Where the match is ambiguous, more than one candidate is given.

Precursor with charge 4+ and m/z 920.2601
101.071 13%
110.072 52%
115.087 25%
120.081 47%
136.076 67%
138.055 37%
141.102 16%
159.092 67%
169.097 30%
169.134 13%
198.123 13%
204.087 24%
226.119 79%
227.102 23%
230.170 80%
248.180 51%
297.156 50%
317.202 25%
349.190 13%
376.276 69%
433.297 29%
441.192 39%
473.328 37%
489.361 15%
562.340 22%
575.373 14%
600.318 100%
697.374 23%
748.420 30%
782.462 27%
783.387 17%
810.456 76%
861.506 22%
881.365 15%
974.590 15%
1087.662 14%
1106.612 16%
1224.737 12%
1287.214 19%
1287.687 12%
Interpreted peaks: Q immonium = 101.07, H immonium = 110.07, Y immonium = 136.08, int PA-CO = 141.10, W immonium = 159.09, int PA = 169.10, int PQ-CO = 198.12, int PQ = 226.12, cleaved tag = 230.17, int PQA = 297.16, b1 = 317.20, y1 = 376.28, y2 = 433.30, y3 = 562.34, b4 = 600.32, b5 = 697.37, y4 = 748.42, a6 = 782.46, b6 = 810.46, y5 = 861.51, y6 = 974.59, y7 = 1087.66, b9 = 1106.61, y8 = 1224.74
Possible sequences:
- (+229.16)-SPADPIPQAPAMSIETTAYGLLHLLLWEGK(+229.16) (90%)
Modifications: a TMT 6/10/11-plex tag on the N-terminus and a TMT 6/10/11-plex tag on K30 | Theoretical neutral mass: 3676.9944 Da | Precursor error: +4.6 ppm

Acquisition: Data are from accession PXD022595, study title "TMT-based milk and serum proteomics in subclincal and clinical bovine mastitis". Source species: Bos taurus. Naturally occurring bovine mastitis was studied by quantifying milk and serum proteome changes in healthy cows, cows with subclinical mastitis and cows with clinical mastitis. Samples from individual cows were TMT sixplex labelled together with a pooled internal standard and analysed by shotgun LC-MS/MS; these runs are the serum sets. BCA protein assay; 35 µg protein reduced (DTT), alkylated (IAA), acetone-precipitated, trypsin-digested; TMT sixplex labelling with pooled internal standard; DDA LC-MS/MS on Q Exactive. Conditions of this sample: material: serum. The proteins underwent trypsin digestion. Instrument used: Q Exactive.